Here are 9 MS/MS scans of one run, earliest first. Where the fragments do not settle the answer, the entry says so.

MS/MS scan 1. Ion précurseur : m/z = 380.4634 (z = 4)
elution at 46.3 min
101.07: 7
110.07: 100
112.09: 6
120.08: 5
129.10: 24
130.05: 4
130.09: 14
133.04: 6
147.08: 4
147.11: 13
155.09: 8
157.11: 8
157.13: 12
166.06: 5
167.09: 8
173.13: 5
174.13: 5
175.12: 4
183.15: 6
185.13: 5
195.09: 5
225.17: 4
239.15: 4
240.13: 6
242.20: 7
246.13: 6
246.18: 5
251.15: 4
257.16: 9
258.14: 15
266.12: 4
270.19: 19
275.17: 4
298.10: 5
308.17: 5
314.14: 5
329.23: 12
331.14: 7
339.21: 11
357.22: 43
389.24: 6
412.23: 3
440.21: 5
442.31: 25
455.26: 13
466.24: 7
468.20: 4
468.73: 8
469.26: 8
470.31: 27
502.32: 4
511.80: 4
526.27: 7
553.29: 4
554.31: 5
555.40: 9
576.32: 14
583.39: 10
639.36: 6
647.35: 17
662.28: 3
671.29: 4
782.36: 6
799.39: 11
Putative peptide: RLSIIHC(+57.02)LGH(+57.02)QK (fair, 65%); or something else (speculative, 35%)
Peak annotations: Imm-H at 110.07, b3 at 357.22, b4 at 470.31, a4 at 442.31, y1-H2O at 129.10, b2 at 270.19, y2-NH3 at 258.14, y1-NH3 at 130.09, y1 at 147.11, a3 at 329.23, y6 at 799.39, b3-H2O at 339.21, b5 at 583.39, y2-H2O at 257.16, a5 at 555.40, y7^2 at 468.73, y3 at 469.26, Imm-Q at 101.07, y4 at 526.27, a2 at 242.20, int C(+57.02)LG at 331.14, y5 at 639.36, Imm-R-NH3 at 112.09, Imm-C(cam) at 133.04, y6-NH3 at 782.36, int HC(+57.02) at 298.10, int HC(+57.02)LG at 468.20, y2 at 275.17, int IH at 251.15

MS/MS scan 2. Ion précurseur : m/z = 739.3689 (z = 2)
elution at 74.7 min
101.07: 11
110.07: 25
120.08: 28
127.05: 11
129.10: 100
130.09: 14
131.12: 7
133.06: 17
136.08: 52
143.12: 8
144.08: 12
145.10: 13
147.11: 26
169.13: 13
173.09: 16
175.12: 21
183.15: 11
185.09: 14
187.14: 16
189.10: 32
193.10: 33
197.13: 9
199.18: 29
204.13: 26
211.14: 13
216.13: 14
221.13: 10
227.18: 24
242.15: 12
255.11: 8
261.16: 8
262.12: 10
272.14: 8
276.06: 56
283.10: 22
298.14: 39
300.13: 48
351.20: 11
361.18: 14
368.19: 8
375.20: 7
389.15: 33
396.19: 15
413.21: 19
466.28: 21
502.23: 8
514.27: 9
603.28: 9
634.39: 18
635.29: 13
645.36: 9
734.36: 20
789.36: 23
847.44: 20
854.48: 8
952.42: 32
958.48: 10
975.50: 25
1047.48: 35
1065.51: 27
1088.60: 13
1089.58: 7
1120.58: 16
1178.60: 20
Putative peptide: DC(+57.02)LLQIVC(+57.02)RDGK selected as M+1 (firm, 99%)
Calculated mass: 1475.7225 Da
Backbone bonds with an ion: 8 of 11
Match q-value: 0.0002
Residues whose order the peaks leave open: D1-C2, C8-D10
Peak annotations: y1-H2O at 129.10, b2 at 276.06, b3 at 389.15, y2 at 204.13, y1 at 147.11, y8 at 975.50, y7 at 847.44, y6 at 734.36, y1-NH3 at 130.09, y5 at 635.29, Imm-Q at 101.07, y8-NH3 at 958.48, b4 at 502.23

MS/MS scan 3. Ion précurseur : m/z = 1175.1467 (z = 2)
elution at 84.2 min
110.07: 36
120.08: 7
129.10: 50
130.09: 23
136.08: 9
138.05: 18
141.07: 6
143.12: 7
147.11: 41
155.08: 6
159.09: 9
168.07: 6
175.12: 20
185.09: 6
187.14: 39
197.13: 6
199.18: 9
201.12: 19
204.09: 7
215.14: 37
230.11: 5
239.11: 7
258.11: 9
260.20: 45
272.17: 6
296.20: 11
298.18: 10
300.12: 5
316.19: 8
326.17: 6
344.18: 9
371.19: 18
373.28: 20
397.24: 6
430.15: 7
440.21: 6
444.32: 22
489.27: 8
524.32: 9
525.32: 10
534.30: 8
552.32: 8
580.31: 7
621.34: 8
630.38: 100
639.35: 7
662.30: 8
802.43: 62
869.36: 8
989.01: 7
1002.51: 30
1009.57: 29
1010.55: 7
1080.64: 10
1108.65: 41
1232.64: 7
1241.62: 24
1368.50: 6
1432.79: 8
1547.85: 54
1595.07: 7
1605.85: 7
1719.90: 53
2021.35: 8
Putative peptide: ISLTHSLTRVPINDGN(+0.98)GEAILK (firm, 98%)
Calculated mass: 2348.2700 Da
Backbone bonds with an ion: 11 of 21
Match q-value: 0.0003
Residues whose order the peaks leave open: I1-S2, L3-H5, L7-R9, P11-D14, G15-N16, G17-E18
Peak annotations: y6 at 630.38, y8 at 802.43, b14 at 1547.85, b16 at 1719.90, y1-H2O at 129.10, y2 at 260.20, b10 at 1108.65, y1 at 147.11, int LT-CO at 187.14, int LT at 215.14, Imm-H at 110.07, b9 at 1009.57, y12 at 1241.62, y1-NH3 at 130.09, y4 at 444.32, y3 at 373.28, b2 at 201.12, int GEAI at 371.19, b3-H2O at 296.20, a5 at 524.32, int GEA at 258.11, b6-H2O at 621.34, b5-H2O at 534.30, b5 at 552.32, b19^2 at 989.01, int TH at 239.11, b6 at 639.35, int PIND at 440.21, b4-H2O at 397.24, int VP at 197.13

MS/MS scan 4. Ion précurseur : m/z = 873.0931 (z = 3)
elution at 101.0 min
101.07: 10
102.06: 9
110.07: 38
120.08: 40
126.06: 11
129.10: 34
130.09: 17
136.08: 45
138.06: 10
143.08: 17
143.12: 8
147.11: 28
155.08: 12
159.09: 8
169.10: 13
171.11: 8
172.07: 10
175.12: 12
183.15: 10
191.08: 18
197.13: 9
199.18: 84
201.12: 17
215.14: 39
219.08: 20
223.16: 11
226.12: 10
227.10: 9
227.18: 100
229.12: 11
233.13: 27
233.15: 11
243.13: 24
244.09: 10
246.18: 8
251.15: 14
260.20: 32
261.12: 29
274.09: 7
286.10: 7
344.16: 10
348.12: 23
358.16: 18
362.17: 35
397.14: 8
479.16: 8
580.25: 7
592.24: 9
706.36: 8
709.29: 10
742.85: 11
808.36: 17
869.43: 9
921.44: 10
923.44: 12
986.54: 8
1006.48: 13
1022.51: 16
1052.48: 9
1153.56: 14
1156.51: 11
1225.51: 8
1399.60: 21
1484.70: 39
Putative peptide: LLIEDSTPYTPAYFHYTETDLK (good, 90%)
Calculated mass: 2616.2636 Da
Backbone bonds with an ion: 9 of 21
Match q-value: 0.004
Residues whose order the peaks leave open: I3-T7, P8-T10, P11-Y13, T17-D20
Peak annotations: b2 at 227.18, a2 at 199.18, Imm-Y at 136.08, Imm-F at 120.08, y12 at 1484.70, int IE-CO at 215.14, Imm-H at 110.07, int TPY at 362.17, y1-H2O at 129.10, y2 at 260.20, int PY at 261.12, y1 at 147.11, int PY-CO at 233.13, int IE at 243.13, int IED at 358.16, int DL-CO at 201.12, y1-NH3 at 130.09, y9 at 1153.56, int PA at 169.10, y8 at 1006.48, y15^2 at 923.44, y12^2 at 742.85, int DL at 229.12, int TPY-H2O at 344.16, y7 at 869.43, Imm-E at 102.06, y6 at 706.36

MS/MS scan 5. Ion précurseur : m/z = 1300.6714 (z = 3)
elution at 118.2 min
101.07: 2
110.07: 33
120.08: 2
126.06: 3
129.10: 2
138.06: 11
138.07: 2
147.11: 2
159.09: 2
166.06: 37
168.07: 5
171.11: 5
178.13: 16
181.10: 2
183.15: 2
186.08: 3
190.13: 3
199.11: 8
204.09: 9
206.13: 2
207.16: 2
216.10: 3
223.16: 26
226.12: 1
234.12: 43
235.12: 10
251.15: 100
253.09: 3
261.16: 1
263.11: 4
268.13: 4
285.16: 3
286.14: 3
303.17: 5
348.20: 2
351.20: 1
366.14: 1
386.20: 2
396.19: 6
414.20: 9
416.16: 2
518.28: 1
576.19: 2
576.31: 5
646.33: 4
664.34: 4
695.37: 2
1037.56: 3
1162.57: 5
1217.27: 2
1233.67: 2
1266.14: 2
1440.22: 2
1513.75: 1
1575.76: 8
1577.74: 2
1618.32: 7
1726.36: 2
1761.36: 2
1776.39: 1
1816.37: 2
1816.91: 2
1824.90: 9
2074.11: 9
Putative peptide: LHPTSQPLFAFEWRDPGMGISGQLTWTRLPQGFK selected as M+1 (good, 90%)
Calculated mass: 3897.9777 Da
Backbone bonds with an ion: 9 of 33
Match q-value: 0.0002
Residues whose order the peaks leave open: L1-H2, T4-Q6, P7-E12, W13-D15, P16-L24, T25-L29, P30-Q31, G32-F33
Peak annotations: b2 at 251.15, Imm-H at 110.07, a2 at 223.16, int HP at 235.12, y19 at 2074.11, int PTSQ at 414.20, y32^2 at 1824.90, int PT at 199.11, y28^2 at 1618.32, y5 at 576.31, int GI at 171.11, b6 at 664.34, int PTS-H2O at 268.13, b6-H2O at 646.33, y19^2 at 1037.56, int SQ at 216.10, int PTS at 286.14, int ISGQ at 386.20, y1-H2O at 129.10, int PT-H2O at 181.10, Imm-F at 120.08, y1 at 147.11, Imm-Q at 101.07, y10 at 1233.67, b3 at 348.20, y22^2 at 1266.14, Imm-W at 159.09, y3 at 351.20, int QP at 226.12, b5-H2O at 518.28, y31^2 at 1776.39

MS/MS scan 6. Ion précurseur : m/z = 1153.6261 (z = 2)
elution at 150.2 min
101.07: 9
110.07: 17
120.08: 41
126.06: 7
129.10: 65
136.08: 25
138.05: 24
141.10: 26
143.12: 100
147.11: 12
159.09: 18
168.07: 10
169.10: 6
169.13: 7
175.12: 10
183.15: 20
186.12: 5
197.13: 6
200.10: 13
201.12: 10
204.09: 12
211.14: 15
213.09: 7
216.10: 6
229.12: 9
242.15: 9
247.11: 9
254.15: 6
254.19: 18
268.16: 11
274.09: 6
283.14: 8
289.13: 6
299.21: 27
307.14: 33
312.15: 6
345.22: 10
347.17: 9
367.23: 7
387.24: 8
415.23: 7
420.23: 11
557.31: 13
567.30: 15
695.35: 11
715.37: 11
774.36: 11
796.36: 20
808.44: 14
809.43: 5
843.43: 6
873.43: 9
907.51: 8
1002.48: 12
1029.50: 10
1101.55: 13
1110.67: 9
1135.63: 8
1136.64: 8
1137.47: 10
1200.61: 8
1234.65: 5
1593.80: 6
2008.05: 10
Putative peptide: (+57.02)-IKPLGFTEEVEVVLQFIC(+57.02)K (tentative, 60%); or IK(+57.02)PLGFTEEVEVVLQFIC(+57.02)K (speculative, 15%); or something else (speculative, 25%)
Peak annotations (first sequence): a1 at 143.12, y1-H2O at 129.10, Imm-F at 120.08, y2 at 307.14, b2 at 299.21, y4 at 567.30, y6 at 808.44, y1 at 147.11, int PLG at 268.16, y5 at 695.35, y3 at 420.23, y17 at 2008.05, Imm-Q at 101.07, y7 at 907.51, y9 at 1135.63, int PLGF at 415.23, y13 at 1593.80, y2-H2O at 289.13

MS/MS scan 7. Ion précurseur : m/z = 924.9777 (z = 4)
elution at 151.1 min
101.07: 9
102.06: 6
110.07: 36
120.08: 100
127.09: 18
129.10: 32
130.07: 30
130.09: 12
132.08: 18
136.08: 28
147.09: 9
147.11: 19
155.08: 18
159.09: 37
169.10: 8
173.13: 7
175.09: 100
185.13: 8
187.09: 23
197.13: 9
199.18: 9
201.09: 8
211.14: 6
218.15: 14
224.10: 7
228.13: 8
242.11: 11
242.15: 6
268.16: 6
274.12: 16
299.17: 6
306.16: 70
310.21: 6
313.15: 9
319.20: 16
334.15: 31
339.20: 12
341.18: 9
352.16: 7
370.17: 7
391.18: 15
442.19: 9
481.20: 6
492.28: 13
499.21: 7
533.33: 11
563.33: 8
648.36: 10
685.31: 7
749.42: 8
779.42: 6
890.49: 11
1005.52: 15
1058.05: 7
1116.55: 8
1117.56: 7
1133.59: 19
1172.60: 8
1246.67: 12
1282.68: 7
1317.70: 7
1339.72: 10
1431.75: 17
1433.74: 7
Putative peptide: FWGPSGAESVIGGVHVWLAEAINALQDNKDTLTAK selected as M+2 (good, 90%)
Calculated mass: 3693.8791 Da
Backbone bonds with an ion: 15 of 34
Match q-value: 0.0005
Residues whose order the peaks leave open: F1-W2, P4-I11, G12-V16, W17-I22, N28-K29, T31-L32
Peak annotations: Imm-F at 120.08, a2 at 306.16, Imm-W at 159.09, Imm-H at 110.07, y1-H2O at 129.10, b2 at 334.15, y1 at 147.11, y10 at 1133.59, int GP-CO at 127.09, int GP at 155.08, y13 at 1431.75, y3 at 319.20, y9 at 1005.52, b3 at 391.18, y2 at 218.15, y11 at 1246.67, y1-NH3 at 130.09, y8 at 890.49, y5 at 533.33, int GPS at 242.11, y6 at 648.36, int PSGA at 313.15, int PSGAE at 442.19, Imm-Q at 101.07, int AE at 201.09, int IN at 228.13, int LA at 185.13, y10-NH3 at 1116.55, b7-H2O at 685.31, int GPS-H2O at 224.10, y19^2 at 1058.05, y24^2 at 1282.68, y12 at 1317.70, int LQ at 242.15, Imm-E at 102.06, int AIN at 299.17

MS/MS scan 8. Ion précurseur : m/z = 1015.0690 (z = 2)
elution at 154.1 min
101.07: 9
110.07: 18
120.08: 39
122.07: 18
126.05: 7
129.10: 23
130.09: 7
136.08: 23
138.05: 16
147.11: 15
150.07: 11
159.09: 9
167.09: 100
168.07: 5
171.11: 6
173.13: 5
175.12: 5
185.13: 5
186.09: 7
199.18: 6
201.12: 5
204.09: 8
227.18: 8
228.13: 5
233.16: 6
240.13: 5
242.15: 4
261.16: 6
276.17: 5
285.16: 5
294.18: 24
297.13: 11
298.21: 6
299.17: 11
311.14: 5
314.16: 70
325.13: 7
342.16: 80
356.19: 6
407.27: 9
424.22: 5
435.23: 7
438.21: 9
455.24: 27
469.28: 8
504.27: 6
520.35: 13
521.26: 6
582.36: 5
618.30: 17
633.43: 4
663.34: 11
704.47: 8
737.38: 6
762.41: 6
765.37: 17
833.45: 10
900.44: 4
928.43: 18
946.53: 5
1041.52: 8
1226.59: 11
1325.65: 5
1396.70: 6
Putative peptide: H(+57.02)FIYFYLGQVAILLFK (fair, 65%); or (+57.02)-HFIYFYLGQVAILLFK (speculative, 5%); or something else (speculative, 30%)
Peak annotations (first sequence): a1 at 167.09, b2 at 342.16, a2 at 314.16, Imm-F at 120.08, b3 at 455.24, y2 at 294.18, y1-H2O at 129.10, Imm-Y at 136.08, b6 at 928.43, Imm-H at 110.07, b4 at 618.30, b5 at 765.37, y1 at 147.11, y4 at 520.35, b10^2 at 663.34, int LGQ at 299.17, b9 at 1226.59, y3 at 407.27, Imm-Q at 101.07, b7 at 1041.52, int IL at 227.18, y6 at 704.47, y1-NH3 at 130.09, int GQ at 186.09, b11 at 1396.70, int FI-CO at 233.16, int AIL at 298.21, int FI at 261.16, int LG at 171.11, int IL-CO at 199.18, a5 at 737.38, int GQVA at 356.19, int GQV at 285.16, y2-H2O at 276.17, int AI at 185.13, int FIY at 424.22, int YF at 311.14, int QV at 228.13, a6 at 900.44, y5 at 633.43

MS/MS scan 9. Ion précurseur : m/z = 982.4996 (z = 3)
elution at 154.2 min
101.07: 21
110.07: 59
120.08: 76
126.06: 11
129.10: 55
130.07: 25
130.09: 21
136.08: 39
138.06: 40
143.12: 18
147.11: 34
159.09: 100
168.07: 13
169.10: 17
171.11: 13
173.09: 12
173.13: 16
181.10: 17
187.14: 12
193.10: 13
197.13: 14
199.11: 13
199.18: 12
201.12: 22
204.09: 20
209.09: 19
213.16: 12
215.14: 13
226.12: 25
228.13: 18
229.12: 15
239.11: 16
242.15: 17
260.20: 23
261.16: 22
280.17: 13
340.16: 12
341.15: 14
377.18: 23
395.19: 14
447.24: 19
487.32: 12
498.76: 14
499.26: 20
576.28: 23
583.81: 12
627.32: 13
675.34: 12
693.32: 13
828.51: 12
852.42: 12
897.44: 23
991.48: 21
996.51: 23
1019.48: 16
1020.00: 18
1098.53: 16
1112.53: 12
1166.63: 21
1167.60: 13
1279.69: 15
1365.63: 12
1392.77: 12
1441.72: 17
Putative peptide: RNDLPETAVIGLLWTC(+57.02)IMNAVEWNK selected as M+2 (firm, 99%)
Calculated mass: 2942.4783 Da
Backbone bonds with an ion: 13 of 24
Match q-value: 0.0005
Residues whose order the peaks leave open: R1-L4, P5-A8, I10-G11, T15-I17, M18-A20
Peak annotations: Imm-W at 159.09, y1-H2O at 129.10, y1 at 147.11, y4 at 576.28, b9 at 996.51, b8 at 897.44, y2 at 261.16, y1-NH3 at 130.09, y8 at 991.48, b11 at 1166.63, b4 at 499.26, y3 at 447.24, b12 at 1279.69, b9^2 at 498.76, y11 at 1365.63, b13 at 1392.77, y5 at 675.34, b11^2 at 583.81

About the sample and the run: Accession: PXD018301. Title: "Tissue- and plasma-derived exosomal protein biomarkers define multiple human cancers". Organisms in this study: Homo sapiens and Mus musculus. Conditions of this sample: strain: Pan02 (pancreatic cancer cell line); material: exosomes from cell culture supernatant; extract: sequential ultracentrifugation, tryptic digest. The protein sample was treated with trypsin for digestion. Ions fragmented via HCD.